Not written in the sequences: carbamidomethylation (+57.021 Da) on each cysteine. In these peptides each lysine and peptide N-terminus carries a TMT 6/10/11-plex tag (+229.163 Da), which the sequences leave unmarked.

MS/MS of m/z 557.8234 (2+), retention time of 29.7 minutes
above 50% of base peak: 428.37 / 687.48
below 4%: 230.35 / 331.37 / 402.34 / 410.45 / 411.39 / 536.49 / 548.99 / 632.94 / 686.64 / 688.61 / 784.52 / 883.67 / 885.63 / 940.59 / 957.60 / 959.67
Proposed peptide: TAGLDPVGR
Certainty: near certain, 99%
PTMs: only the fixed ones; Elemental formula: C45[13C]4H84N13[15N]O15; Calculated monoisotopic mass: 1113.6345 Da; Error: -2.0 ppm; Intensity explained: 91%; Source protein: Guanine nucleotide-binding protein G(I)/G(S)/G(T) subunit beta-2 (Gnb2, P62880); Protein positions: 34-42; Species: Mus musculus; Neutral mass: 1113.632 Da
Peak annotations:
ion	m/z
b2	402.34
y4-NH3	411.39
y4	428.37
prec-H2O(2+)	548.99
b5	687.48
b5 iso1	688.61
b7	883.67
b8	940.59

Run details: The sample analysed here came from Mus musculus. Cross-sectional aging study of hearts from genetically diverse Diversity Outbred mice at 6, 12 and 18 months of age, combining transcriptome and TMT proteome data to find age-related changes and genetic loci modulating them. Ten mice of mixed age and sex were labelled per TMT 10-plex batch, and each batch was fractionated. Experimental condition: strain: Diversity Outbred; material: heart; mixed in run: 10 mice of ages 6, 12 and 18 months, both sexes. Digestion enzyme: trypsin. How were the spectra acquired? On Orbitrap Fusion, using CID. MS2 resolution: low (0.5 m/z tolerance).